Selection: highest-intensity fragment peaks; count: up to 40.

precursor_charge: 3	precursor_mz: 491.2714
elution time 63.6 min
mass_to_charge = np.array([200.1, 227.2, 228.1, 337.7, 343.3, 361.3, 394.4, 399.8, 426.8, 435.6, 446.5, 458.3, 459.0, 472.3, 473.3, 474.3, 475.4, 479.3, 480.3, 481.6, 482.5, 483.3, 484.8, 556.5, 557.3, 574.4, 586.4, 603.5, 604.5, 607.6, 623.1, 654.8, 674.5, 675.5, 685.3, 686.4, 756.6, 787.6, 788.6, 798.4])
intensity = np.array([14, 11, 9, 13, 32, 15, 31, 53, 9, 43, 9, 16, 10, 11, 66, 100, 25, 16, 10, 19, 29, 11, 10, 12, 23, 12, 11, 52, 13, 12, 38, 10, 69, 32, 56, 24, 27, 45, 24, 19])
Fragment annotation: 474.3 is y4, 674.5 is y6, 685.3 is b6, 399.8 is b7++, 603.5 is y5, 787.6 is y7, 435.6 is b8++, 623.1 is y11++, 343.3 is b6++ or b3, 675.5 is y6 isotope, 394.4 is y7++, 475.4 is y4 isotope, 686.4 is b6 isotope, 788.6 is y7 isotope, 557.3 is b5, 798.4 is b7, 458.3 is b4, 361.3 is y3, 200.1 is a2, 337.7 is y6++, 604.5 is y5 isotope, 556.5 is b10++ or y10-H2O++, 586.4 is y5-NH3
Proposed sequence: NIDDVQLAEITIK (almost certain)
Monoisotopic mass: 1470.7930 Da
Precursor error: -0.4 ppm
Matched intensity: 73%
Residues the ladder does not order: N1-I2, T11-K13

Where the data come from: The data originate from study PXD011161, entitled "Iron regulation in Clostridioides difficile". The biological material was derived from Clostridioides difficile 050-P50-2011. The study examines how Clostridioides difficile adapts to iron limitation and what role the ferric uptake regulator Fur plays, using transcriptomics, proteomics and metabolomics. Wild type and a fur mutant were grown in minimal medium with low (0.2 µM) or high (15 µM) iron and harvested in exponential phase. Digestion of the proteins employed trypsin. These are CID spectra acquired on LTQ Orbitrap Elite. Low-resolution MS/MS; allow 0.5 m/z on fragment masses.